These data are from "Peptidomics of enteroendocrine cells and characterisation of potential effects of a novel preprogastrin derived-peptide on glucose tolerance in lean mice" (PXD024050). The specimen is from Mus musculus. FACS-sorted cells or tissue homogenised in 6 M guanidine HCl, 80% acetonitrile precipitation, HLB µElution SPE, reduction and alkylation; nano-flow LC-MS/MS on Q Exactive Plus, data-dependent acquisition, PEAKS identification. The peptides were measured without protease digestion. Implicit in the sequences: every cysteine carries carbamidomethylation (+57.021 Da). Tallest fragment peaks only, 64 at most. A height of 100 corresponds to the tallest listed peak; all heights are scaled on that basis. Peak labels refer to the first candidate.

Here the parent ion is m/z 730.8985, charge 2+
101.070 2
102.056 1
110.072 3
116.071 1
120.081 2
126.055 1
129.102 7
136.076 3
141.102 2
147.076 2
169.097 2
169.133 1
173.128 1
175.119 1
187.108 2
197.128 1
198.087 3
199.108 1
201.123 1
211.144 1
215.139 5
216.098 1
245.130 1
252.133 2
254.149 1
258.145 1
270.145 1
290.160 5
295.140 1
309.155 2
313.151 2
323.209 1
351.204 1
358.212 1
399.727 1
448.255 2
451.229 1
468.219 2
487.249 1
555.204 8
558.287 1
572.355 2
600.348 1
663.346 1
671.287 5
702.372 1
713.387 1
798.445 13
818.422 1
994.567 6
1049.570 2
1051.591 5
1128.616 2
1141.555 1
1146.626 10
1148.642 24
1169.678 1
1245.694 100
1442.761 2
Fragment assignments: 572.355 y(5); 798.445 y(7) +PE; 399.727 y(7)^2; 994.567 y(9) +PV; 1051.591 y(10) +G; 1148.642 y(11) +P; 1245.694 y(12) +P; 216.098 b(3) +GSA; 313.151 b(4) +P; 663.346 b(8); 198.087 b(3)-H2O; 295.140 b(4)-H2O; 141.102 int. AP-CO; 169.097 int. AP; 169.133 int. PV-CO; 197.128 int. PV; 252.133 int. PPG; 254.149 int. GPV; 351.204 int. PGPV; 448.255 int. PPGPV; 101.070 immonium Q; 102.056 immonium E
Match: GSAPPGPVPEGQIRV, probability 99%
Mods: none
Formula: C64H105N19O20
Mass error: +2.8 ppm
Share of listed intensity explained: 67%
Taxon: Mus musculus